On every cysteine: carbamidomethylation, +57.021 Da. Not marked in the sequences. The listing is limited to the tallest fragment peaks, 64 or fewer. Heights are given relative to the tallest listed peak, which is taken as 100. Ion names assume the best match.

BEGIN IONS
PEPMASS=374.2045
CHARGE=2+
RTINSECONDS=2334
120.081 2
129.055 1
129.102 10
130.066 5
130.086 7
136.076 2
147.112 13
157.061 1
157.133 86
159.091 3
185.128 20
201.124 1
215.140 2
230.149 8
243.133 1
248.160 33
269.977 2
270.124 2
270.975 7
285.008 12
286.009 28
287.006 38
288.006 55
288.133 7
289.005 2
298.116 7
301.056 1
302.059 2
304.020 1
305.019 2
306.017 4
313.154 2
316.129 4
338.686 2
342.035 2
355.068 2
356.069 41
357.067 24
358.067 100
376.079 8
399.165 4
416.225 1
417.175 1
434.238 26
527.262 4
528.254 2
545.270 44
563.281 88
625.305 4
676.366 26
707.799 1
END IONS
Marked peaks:
- 147.112: y1 +K
- 248.160: y2 +T
- 434.238: y3 +W
- 563.281: y4 +Q[Deamidated]
- 676.366: y5 +L
- 338.686: y5++
- 185.128: b2 +AL
- 129.102: y1-H2O
- 130.086: y1-NH3
- 230.149: y2-H2O
- 416.225: y3-H2O
- 545.270: y4-H2O
- 157.133: a2
- 215.140: internal-LQ[Deamidated]-CO
- 243.133: internal-LQ[Deamidated]
- 270.124: internal-WT-H2O
- 288.133: internal-WT
- 316.129: internal-Q[Deamidated]W
- 399.165: internal-Q[Deamidated]WT-H2O
- 417.175: internal-Q[Deamidated]WT
- 159.091: immonium W
Suggested sequence: ALQ[Deamidated]WTK
Match probability: 99%
Modified residues: deamidation on Q3
Chemical formula: C35H54N8O10
Calculated monoisotopic mass: 746.3963 Da
Error: -2.5 ppm
Cleavages seen: 5 of 5
From protein: Sterile alpha motif domain-containing protein 3 (SAMD3, Q8N6K7)
Location: 140-145
Protein's organism: Homo sapiens
Neutral mass: 746.394 Da
Order not fixed by the main ion series: none

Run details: Origin (species): Homo sapiens. Proteins were subjected to digestion with trypsin. Peptides were fragmented with HCD.